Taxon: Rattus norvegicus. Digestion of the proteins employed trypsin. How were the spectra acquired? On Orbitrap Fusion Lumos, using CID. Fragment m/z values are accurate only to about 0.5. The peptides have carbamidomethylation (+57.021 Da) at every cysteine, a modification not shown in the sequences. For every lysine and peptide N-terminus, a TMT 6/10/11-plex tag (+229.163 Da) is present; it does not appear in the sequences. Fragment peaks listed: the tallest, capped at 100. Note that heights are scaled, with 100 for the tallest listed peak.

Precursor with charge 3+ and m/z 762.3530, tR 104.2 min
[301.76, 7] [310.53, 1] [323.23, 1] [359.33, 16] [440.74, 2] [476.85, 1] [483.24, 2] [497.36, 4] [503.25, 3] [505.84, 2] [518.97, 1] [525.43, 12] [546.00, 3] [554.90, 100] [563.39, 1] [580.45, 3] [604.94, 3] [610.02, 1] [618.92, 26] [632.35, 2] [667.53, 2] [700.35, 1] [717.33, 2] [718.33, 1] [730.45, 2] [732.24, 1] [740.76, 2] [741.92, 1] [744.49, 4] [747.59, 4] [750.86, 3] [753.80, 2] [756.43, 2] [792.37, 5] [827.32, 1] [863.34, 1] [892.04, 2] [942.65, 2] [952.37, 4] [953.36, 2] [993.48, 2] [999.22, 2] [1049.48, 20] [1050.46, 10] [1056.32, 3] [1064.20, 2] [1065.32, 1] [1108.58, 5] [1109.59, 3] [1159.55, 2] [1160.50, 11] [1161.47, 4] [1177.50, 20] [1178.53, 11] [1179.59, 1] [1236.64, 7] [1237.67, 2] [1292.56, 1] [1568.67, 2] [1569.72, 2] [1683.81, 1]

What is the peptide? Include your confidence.
RTDDYLDQPCCETINR
Posterior probability: 99%

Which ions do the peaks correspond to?
m/z 301.76: b3++
m/z 359.33: b4++
m/z 497.36: b6++
m/z 503.25: y4+
m/z 525.43: y8++
m/z 554.90: b7++
m/z 580.45: y9-H2O++
m/z 618.92: b8++
m/z 632.35: y5+
m/z 667.53: b9++
m/z 717.33: b4+
m/z 747.59: b10++
m/z 756.43: precursor-H2O+++
m/z 792.37: y6+
m/z 892.04: b12++
m/z 952.37: y7+
m/z 953.36: y7+ M+1
m/z 993.48: b6+
m/z 999.22: b14++
m/z 1049.48: y8+
m/z 1050.46: y8+ M+1
m/z 1056.32: b15++
m/z 1108.58: b7+
m/z 1109.59: b7+ M+1
m/z 1159.55: y9-H2O+
m/z 1160.50: y9-NH3+
m/z 1161.47: y9-NH3+ M+1
m/z 1177.50: y9+
m/z 1178.53: y9+ M+1
m/z 1236.64: b8+
m/z 1237.67: b8+ M+1
m/z 1292.56: y10+
m/z 1568.67: y12+
m/z 1569.72: y12+ M+1
m/z 1683.81: y13+

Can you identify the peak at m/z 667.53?
m/z 667.53 is b9++: the first 9 residues (RTDDYLDQP), charge 2+.

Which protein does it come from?
Rab GDP dissociation inhibitor beta (Gdi2, P50399), residues 193 to 208.

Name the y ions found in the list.
y4, y5, y6, y7, y8, y9, y10, y12 and y13.

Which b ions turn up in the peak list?
b3, b4, b6, b7, b8, b9, b10, b12, b14 and b15.